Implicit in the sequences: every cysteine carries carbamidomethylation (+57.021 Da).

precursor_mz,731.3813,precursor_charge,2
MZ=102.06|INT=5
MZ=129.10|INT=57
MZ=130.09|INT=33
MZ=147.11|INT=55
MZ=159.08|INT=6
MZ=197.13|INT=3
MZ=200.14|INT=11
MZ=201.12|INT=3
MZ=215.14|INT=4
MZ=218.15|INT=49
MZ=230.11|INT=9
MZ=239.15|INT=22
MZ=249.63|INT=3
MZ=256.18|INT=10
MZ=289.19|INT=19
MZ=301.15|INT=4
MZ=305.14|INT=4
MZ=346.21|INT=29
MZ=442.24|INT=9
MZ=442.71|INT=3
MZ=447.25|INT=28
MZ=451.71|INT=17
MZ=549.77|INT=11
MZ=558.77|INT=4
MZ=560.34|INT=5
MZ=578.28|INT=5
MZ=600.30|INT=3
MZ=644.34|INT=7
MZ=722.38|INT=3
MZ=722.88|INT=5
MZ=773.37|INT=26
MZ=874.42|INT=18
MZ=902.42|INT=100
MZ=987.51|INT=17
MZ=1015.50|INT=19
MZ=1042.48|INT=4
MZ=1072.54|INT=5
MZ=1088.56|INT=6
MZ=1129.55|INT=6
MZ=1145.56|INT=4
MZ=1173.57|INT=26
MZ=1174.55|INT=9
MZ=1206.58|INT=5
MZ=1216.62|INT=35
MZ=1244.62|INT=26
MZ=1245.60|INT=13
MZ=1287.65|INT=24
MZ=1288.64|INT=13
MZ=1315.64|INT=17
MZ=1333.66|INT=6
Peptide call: VRGETTEEITGAAK (prob. 99%)
Modifications: none; Calculated mass: 1460.7471 Da; Error: +0.7 ppm; Matched intensity: 90%; Bonds covered: 10 of 13; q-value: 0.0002; Protein: Anthranilate phosphoribosyltransferase (trpD, A0A1I7NWD1); Position in protein: 58-71; Residues whose order the peaks leave open: V1-R2, G3-E4
Peak assignments:
ion	m/z
y1 +K	147.11
y2 +A	218.15
y3 +A	289.19
y4 +G	346.21
y5 +T	447.25
y6 +I	560.34
y12	1206.58
b2 +VR	256.18
b4 +GE	442.24
b6 +TT	644.34
b7 +E	773.37
b8 +E	902.42
b8^2+	451.71
b9 +I	1015.50
b10^2+ +T	558.77
b11 +G	1173.57
b12 +A	1244.62
b13 +A	1315.64
y1-H2O	129.10
y1-NH3	130.09
y2-H2O	200.14
y2-NH3	201.12
b2-NH3	239.15
b8-H2O^2+	442.71
b10-H2O^2+	549.77
b11-H2O^2+	578.28
a8	874.42
a9	987.51
a12	1216.62
a13	1287.65
p-H2O^2+	722.38
p-NH3^2+	722.88
int(TG)	159.08
int(IT-H2O)	197.13
int(IT)	215.14
int(TGA)	230.11
int(TGAA)	301.15
immonium E	102.06

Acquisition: The sample originates from Hyphomicrobium sp. MC8b. Conditions of this sample: strain: MC8b; material: cells; medium: mineral minimal medium; time: exponential phase; genome: PRJEB40967. The digestion used trypsin. The experiment used Q Exactive HF as its mass spectrometer.